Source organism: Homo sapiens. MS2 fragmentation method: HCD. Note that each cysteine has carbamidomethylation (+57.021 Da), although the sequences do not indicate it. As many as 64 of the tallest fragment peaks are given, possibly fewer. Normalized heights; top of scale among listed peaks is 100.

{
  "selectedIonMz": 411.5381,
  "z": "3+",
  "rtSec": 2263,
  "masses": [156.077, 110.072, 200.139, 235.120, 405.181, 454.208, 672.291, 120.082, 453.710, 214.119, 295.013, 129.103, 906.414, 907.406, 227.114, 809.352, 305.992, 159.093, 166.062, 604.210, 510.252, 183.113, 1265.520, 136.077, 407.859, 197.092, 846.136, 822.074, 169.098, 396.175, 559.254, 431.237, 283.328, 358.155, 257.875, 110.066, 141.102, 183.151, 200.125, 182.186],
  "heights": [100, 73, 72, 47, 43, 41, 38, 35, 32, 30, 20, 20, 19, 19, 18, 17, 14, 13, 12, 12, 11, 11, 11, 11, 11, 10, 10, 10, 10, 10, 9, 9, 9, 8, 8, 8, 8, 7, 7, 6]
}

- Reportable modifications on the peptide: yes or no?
  None.

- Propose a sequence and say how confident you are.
  VNIPHWQMAH
How sure: 0.99

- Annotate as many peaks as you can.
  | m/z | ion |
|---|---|
| 156.08 | y1 +H |
| 227.11 | y2 +A |
| 358.16 | y3 +M |
| 672.29 | y5 +WQ |
| 809.35 | y6 +H |
| 405.18 | y6^2+ |
| 906.41 | y7 +P |
| 453.71 | y7^2+ |
| 510.25 | y8^2+ +I |
| 214.12 | b2 +VN |
| 197.09 | b2-NH3 |
| 235.12 | int PH |
| 110.07 | imm. H |
| 159.09 | imm. W |

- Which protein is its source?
  Apoptosis-inducing factor 3 (AIFM3, Q96NN9), residues 481 to 490.